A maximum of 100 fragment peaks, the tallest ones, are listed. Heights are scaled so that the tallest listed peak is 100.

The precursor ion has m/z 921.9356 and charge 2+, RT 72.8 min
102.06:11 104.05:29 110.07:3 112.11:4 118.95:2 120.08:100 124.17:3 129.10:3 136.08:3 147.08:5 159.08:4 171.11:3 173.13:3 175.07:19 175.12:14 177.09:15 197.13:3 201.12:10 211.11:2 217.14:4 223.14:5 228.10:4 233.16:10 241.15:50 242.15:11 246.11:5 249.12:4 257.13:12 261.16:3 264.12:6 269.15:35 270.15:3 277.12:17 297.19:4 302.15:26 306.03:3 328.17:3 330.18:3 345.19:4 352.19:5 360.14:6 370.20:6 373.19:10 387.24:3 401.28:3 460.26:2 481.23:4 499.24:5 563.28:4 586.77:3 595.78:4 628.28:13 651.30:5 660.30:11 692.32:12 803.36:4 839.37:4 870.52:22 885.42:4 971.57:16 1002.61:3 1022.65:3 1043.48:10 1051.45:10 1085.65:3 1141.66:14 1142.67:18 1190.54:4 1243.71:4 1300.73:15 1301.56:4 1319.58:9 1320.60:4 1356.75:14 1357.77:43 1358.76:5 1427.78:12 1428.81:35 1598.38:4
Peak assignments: {"177.09": "y(2) +SA", "264.12": "y(3) +S", "269.15": "b(2) +[+26.0157]-EL", "370.20": "b(3) +T", "499.24": "b(4) +E", "628.28": "b(5) +E", "885.42": "b(7) +KE", "1043.48": "b(9) +SA", "1190.54": "b(10) +F", "595.78": "b(10)++", "660.30": "b(11)++ +E", "159.08": "y(2)-H2O", "246.11": "y(3)-H2O", "352.19": "b(3)-H2O", "481.23": "b(4)-H2O", "586.77": "b(10)-H2O++", "651.30": "b(11)-H2O++", "241.15": "a(2)", "360.14": "internal TEE", "102.06": "imm(E)", "120.08": "imm(F)"}
Proposed sequence: [+26.0157]-ELTEEKESAFEFLSSA [0.90]
Calculated mass: 1841.8571 Da; Intensity explained: 38%; Taxon: Homo sapiens; Neutral mass: 1841.857 Da; Order not shown by the fragments: E1-L2, K6-E7, S8-A9, F12-L13, S15-A16

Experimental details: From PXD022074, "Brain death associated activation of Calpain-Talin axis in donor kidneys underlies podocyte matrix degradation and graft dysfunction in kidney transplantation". The analysed material came from Homo sapiens. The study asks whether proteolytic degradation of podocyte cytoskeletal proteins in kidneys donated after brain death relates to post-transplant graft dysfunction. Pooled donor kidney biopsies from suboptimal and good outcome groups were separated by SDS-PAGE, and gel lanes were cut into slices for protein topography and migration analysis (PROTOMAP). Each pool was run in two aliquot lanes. Protease used: trypsin. MS/MS acquired on Q Exactive HF.